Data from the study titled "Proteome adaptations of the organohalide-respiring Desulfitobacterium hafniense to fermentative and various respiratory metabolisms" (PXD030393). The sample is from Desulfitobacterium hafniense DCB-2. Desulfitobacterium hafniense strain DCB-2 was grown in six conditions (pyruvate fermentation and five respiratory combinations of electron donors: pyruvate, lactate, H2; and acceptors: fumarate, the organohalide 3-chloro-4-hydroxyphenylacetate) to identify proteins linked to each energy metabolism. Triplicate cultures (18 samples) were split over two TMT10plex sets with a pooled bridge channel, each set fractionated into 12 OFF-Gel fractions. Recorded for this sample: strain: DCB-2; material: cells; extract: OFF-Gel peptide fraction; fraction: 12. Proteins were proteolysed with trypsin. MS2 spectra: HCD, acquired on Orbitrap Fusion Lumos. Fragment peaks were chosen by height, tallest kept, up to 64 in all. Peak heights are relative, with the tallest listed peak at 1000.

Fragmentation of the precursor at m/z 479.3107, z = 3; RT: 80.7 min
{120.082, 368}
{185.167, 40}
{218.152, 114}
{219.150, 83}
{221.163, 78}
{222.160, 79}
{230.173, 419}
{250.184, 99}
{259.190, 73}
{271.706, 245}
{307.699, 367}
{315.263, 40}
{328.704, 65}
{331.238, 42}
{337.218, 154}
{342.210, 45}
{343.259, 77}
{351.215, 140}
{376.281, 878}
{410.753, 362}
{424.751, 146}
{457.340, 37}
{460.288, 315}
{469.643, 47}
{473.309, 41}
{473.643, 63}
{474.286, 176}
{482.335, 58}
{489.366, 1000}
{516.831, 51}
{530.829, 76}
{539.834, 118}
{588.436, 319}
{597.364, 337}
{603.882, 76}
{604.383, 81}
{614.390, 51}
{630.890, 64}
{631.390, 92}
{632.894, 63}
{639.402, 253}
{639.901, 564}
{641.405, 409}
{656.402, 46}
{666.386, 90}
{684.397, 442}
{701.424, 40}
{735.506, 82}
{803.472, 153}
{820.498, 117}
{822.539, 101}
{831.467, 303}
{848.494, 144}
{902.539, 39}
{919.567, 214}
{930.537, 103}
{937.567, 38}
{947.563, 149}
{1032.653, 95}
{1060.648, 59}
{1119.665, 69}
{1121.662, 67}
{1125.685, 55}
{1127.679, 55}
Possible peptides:
* [+229.1629]-LRDSFVIK[+229.1629] [almost certain, 99%]
Calculated monoisotopic mass: 1434.8964 Da
Mass error: +9.6 ppm
Share of listed intensity explained: 62%
Organism: Desulfitobacterium hafniense
Fragment annotation: immonium F 120.082; whole tag 230.173; b2^2 250.184; b3^2 307.699; a1 315.263; b4-18^2 342.210; b1 343.259; b4^2 351.215; y1 376.281; b5^2 424.751; precursor-18^3 473.309; precursor-18^3 isotope 473.643; b6^2 474.286; b2-17 482.335; y2 489.366; b7^2 530.829; y3 588.436; b3-17 597.364; b3 614.390; b4-17 684.397; b4 701.424; y4 735.506; a5 820.498; y5 822.539; b5-17 831.467; b5 848.494; a6 919.567; b6-17 930.537; y6 937.567; b6 947.563; a7 1032.653; b7 1060.648